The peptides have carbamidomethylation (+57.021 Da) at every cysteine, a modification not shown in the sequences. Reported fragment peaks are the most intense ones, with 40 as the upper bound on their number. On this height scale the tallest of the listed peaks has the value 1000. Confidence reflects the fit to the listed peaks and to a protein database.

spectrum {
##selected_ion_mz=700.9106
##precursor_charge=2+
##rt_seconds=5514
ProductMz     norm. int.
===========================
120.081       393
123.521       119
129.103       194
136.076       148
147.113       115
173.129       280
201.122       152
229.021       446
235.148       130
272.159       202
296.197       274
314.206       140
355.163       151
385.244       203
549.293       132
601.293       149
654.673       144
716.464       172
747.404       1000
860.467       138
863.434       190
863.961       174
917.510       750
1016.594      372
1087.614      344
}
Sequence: ISIAVGLPQEFVK, probability 0.99
Modifications: none | Formula: C66H109N15O18 | Theoretical neutral mass: 1399.8075 Da | Error: -0.6 ppm | Bonds covered: 6 of 12 | Protein: Zinc finger E-box-binding homeobox 2 (ZEB2, O60315) | Position in protein: 677-689 | Protein's organism: Homo sapiens
Assigned peaks:
imm F: 120.081
y1-H2O: 129.103
y1: 147.113
a2: 173.129
b2: 201.122
internal SIA: 272.159
b3-H2O: 296.197
b3: 314.206
internal PQE: 355.163
b4: 385.244
y6: 747.404
y8: 917.510
y10: 1087.614

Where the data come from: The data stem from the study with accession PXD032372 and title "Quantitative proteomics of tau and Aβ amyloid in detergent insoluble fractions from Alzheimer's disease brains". The biological material was derived from Homo sapiens. Experimental condition: material: frontal cortex; clinical group: Alzheimer's disease. Enzyme used for proteolysis: trypsin. Fragment spectra were generated by HCD and measured on Orbitrap Eclipse.